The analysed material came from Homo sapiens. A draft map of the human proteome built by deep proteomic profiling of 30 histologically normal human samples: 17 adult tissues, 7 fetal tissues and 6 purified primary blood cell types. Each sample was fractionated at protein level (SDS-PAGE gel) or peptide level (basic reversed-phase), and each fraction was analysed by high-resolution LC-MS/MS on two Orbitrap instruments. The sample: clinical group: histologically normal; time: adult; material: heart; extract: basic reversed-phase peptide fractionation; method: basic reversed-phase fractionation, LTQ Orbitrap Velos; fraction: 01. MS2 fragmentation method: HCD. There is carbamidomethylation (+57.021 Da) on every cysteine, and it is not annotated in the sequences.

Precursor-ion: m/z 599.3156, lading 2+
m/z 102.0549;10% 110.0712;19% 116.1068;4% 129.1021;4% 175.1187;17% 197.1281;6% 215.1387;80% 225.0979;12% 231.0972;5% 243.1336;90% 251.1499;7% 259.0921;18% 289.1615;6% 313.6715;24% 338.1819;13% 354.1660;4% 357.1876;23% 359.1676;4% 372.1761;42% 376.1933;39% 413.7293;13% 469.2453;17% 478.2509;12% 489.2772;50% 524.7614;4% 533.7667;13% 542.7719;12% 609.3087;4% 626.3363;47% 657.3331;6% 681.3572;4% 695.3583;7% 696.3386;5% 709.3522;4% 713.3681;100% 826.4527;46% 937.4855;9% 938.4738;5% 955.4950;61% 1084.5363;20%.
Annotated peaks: 175.12: y1 | 289.16: y2 | 376.19: y3 | 489.28: y4 | 626.34: y5 | 313.67: y5++ | 713.37: y6 | 357.19: y6++ | 826.45: y7 | 413.73: y7++ | 955.50: y8 | 478.25: y8++ | 1084.54: y9 | 542.77: y9++ | 243.13: b2 | 372.18: b3 | 709.35: b6 | 359.17: y3-NH3 | 609.31: y5-NH3 | 695.36: y6-H2O | 696.34: y6-NH3 | 937.49: y8-H2O | 938.47: y8-NH3 | 469.25: y8-H2O++ | 533.77: y9-H2O++ | 354.17: b3-H2O | 215.14: a2 | 681.36: a6 | 225.10: int SH | 231.10: int EE-CO | 251.15: int HL | 259.09: int EE | 338.18: int LSH | 102.05: immonium E | 110.07: immonium H
Candidate sequences:
#1 LEELSHLSNR - very high
Monoisotopic mass: 1196.6149 Da
Source protein: Myozenin-2 (MYOZ2, Q9NPC6)
Residues: 44-53
Stretches of unproven order: none